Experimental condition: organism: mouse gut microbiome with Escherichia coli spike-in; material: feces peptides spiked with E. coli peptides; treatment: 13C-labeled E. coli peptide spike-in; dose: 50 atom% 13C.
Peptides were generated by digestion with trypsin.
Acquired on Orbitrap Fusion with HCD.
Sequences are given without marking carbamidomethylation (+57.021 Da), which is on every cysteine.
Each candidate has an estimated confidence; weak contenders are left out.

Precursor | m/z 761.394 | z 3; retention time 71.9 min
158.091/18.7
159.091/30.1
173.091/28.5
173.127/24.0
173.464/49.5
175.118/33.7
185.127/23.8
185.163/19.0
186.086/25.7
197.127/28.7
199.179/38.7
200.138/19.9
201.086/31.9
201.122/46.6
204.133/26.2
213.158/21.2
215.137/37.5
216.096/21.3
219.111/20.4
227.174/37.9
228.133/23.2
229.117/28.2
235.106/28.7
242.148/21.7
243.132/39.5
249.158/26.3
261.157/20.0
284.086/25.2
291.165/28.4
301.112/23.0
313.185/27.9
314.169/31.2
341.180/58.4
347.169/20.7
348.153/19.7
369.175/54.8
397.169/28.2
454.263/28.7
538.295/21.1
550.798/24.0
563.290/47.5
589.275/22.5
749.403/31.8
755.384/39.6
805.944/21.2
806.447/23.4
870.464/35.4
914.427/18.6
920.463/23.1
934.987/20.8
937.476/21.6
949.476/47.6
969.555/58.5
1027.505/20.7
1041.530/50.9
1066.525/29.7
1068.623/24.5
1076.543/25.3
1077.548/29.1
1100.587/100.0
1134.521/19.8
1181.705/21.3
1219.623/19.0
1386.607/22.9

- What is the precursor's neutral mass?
  Mass (neutral) 2281.160 Da, computed as (m/z − 1.00728) × 3.

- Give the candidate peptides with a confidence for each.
  QGDLEEIFLHPGESVIQVSGK
Reliability: almost certain
Close rivals: none found

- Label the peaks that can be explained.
  158.091 = a2; 186.086 = b2; 204.133 = y2; 284.086 = b3-NH3; 291.165 = y3; 301.112 = b3; 397.169 = b4-NH3; 550.798 = y11++; 749.403 = y14++; 755.384 = p-H2O+++; 805.944 = y15++; 806.447 = y15++ isotope; 870.464 = y16++; 914.427 = b8-H2O; 934.987 = y17++; 1027.505 = b9-H2O; 1077.548 = y20++; 1100.587 = y11

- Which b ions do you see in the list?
  b2 and b3.

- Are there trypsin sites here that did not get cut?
  Missed sites: 0.